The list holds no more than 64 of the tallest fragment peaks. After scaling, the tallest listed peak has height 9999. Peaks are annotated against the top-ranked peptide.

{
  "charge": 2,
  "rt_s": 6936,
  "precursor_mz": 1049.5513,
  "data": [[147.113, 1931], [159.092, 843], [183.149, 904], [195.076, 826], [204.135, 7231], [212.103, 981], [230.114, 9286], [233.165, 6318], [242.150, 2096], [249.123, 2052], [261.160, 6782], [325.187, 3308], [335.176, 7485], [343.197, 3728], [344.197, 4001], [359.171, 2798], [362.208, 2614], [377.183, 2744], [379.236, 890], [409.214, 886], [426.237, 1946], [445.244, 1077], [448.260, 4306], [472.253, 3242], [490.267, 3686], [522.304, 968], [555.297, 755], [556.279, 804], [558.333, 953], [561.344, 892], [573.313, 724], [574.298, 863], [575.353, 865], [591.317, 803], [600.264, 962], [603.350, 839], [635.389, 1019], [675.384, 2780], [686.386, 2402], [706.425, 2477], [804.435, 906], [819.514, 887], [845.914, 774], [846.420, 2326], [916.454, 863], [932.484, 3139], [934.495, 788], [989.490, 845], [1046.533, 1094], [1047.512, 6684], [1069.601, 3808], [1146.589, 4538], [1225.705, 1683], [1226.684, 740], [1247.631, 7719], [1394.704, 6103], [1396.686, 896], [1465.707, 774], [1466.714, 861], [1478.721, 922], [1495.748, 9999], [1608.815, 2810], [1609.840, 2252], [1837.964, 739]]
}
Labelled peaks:
147.113  y1+
204.135  y2+
212.103  int(TQ-H2O)
230.114  int(TQ)
233.165  a2+
242.150  int(QL)
249.123  int(FT)
261.160  b2+
325.187  int(TQL-H2O)
335.176  y3+
343.197  int(TQL)
344.197  b3-H2O+
359.171  int(FTQ-H2O)
362.208  b3+
377.183  int(FTQ)
448.260  y4+
472.253  b4-H2O+
490.267  b4+
561.344  y5+
575.353  a5+
603.350  b5+
675.384  y6+
686.386  b6-H2O+
804.435  y7+
932.484  y8+
934.495  b8-H2O+
1047.512  y9+
1146.589  y10+
1247.631  y11+
1394.704  y12+
1478.721  y13-NH3+
1495.748  y13+
1608.815  y14+
Best match: LFTQLTFTVDQENLLMGK 99%
Modified residues: none; Elemental formula: C95H152N22O29S; Monoisotopic mass: 2097.0816 Da; Mass error: +3.1 ppm; Intensity explained: 78%; Cleavages seen: 16 of 17; Protein: Substrate-binding region of ABC-type glycine betaine transport system (Pden_2285, A1B4D2); Location: 247-264; Taxon: Paracoccus denitrificans; Neutral mass: 2097.088 Da; Residues whose order the peaks leave open: L1-F2

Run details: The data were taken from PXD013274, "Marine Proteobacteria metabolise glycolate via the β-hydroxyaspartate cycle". The biological source of the sample is Paracoccus denitrificans PD1222. Proteins were cut into peptides with trypsin. The instrument in this experiment was Q Exactive.